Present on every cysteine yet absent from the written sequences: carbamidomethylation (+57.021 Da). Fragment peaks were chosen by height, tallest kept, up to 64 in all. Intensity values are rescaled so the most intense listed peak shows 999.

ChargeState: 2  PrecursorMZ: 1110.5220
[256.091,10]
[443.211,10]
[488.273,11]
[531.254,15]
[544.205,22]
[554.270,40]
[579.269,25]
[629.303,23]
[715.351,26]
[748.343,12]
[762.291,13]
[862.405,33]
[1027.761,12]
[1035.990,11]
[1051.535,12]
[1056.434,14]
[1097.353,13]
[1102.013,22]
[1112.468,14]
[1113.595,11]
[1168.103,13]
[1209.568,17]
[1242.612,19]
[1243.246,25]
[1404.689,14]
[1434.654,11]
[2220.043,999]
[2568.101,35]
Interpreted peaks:
2220.043  precursor+
554.270  b5+
862.405  y8+
1102.013  precursor-NH3++
531.254  y5+
Top candidate: (+26.02)-YGGLHFSDQVEVFSPPGSDR
ID confidence: 35%
Other candidates: nothing close

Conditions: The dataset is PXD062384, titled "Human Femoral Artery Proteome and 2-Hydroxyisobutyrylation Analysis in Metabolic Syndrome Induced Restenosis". The material is from Homo sapiens. Protein digestion was performed with trypsin. Spectra from timsTOF Pro. Peaks come from MaxQuant's processed lists, in which most multiply charged fragments are given as 1+.